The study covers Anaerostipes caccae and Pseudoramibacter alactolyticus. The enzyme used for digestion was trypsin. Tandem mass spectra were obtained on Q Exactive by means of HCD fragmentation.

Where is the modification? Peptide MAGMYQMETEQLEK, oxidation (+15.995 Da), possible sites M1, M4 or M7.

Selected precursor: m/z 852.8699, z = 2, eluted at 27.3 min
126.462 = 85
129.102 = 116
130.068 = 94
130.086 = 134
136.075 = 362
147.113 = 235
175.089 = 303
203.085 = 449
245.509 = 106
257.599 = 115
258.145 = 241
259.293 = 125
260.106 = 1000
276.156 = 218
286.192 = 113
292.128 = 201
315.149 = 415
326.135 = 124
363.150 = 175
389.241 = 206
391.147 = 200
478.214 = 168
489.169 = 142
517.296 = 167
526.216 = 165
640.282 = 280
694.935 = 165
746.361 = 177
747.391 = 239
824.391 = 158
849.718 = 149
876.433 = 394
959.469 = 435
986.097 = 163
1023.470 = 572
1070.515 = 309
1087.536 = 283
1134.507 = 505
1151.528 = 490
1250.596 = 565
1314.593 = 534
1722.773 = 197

y8 at 1023.470, y9 at 1151.528 and y10 at 1314.593 can be explained by M7 but not by M4. b3 at 260.106, y8 at 1023.470 and y10 at 1314.593 can be explained by M7 but not by M1. The peptide is MAGMYQM(ox)ETEQLEK, with the modification on M7.

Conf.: secure, 99%
Annotated peaks: 147.11 = y1, 276.16 = y2, 389.24 = y3, 517.30 = y4, 747.39 = y6, 876.43 = y7, 1023.47 = y8, 1151.53 = y9, 1314.59 = y10, 203.09 = b2, 260.11 = b3, 391.15 = b4, 129.10 = y1-H2O, 130.09 = y1-NH3, 258.15 = y2-H2O, 959.47 = y8-CH4SO, 1087.54 = y9-CH4SO, 1134.51 = y9-NH3, 1250.60 = y10-CH4SO, 175.09 = a2, 363.15 = a4, 292.13 = int. YQ, 136.08 = immonium Y